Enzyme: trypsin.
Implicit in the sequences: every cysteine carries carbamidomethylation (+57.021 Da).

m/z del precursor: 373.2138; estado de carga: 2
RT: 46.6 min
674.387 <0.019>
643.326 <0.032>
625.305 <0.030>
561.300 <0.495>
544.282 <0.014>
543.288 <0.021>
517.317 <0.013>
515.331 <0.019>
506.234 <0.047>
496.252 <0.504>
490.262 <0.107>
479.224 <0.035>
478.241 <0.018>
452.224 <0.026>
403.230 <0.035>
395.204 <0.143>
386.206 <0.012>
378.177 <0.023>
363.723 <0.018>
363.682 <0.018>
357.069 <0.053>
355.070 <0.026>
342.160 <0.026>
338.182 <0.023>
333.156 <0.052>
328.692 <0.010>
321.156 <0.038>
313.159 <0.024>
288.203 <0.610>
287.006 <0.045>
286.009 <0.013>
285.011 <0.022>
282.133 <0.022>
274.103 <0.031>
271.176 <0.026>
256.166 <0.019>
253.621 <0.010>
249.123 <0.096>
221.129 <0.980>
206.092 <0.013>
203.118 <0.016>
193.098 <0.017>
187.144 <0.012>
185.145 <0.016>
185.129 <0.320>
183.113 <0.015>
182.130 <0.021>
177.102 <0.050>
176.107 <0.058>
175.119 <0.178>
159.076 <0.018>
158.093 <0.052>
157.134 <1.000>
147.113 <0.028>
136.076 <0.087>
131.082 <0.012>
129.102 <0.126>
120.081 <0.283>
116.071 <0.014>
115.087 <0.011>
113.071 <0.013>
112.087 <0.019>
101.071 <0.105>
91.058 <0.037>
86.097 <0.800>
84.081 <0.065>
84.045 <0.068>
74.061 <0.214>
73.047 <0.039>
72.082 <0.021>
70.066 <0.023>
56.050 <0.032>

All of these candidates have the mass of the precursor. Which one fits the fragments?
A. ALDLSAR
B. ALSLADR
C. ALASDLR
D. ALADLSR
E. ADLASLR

C, ALASDLR.

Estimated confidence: 99%
Assignments: 86.10: Imm-L/I | 112.09: Imm-R-NH3 | 131.08: int(AS-CO) | 157.13: a2 | 158.09: y1-NH3 | 159.08: int(AS) | 175.12: y1 | 185.13: b2 | 256.17: b3 | 271.18: y2-NH3 | 274.10: int(ASD) | 288.20: y2 | 328.69: y6-H2O++ | 386.21: y3-NH3 | 403.23: y3 | 490.26: y4 | 543.29: y5-H2O | 561.30: y5 | 674.39: y6